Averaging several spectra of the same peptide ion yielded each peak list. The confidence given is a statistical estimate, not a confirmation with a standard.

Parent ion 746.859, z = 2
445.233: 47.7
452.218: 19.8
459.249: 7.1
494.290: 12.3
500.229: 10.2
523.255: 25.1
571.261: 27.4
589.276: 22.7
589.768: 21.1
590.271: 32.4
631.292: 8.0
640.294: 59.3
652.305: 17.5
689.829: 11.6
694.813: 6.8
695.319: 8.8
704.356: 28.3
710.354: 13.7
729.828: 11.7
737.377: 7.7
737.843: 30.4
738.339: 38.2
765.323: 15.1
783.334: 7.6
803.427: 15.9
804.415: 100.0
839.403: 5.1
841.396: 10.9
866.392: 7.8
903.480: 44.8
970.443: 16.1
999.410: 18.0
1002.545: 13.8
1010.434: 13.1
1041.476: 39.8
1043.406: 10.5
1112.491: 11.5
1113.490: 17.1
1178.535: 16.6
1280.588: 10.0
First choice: NVTHAEMTDLFSK (confident)
PTMs: none; Share of listed intensity explained: 47%; Residues the ladder does not order: T8-D9, F11-K13
Marked peaks: b4 = 452.218, y4 = 494.290, b5 = 523.255, y10(2+) = 589.768, y11-H2O(2+) = 631.292, y11(2+) = 640.294, b6 = 652.305, y12(2+) = 689.829, y6 = 710.354, precursor-H2O(2+) = 737.843, precursor-NH3(2+) = 738.339, b7-H2O = 765.323, b7 = 783.334, y7 = 841.396, y8 = 970.443, b9 = 999.410, y9 = 1041.476, b10 = 1112.491, y10 = 1178.535

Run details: Taxonomy: Zea mays. Frag. method: CID.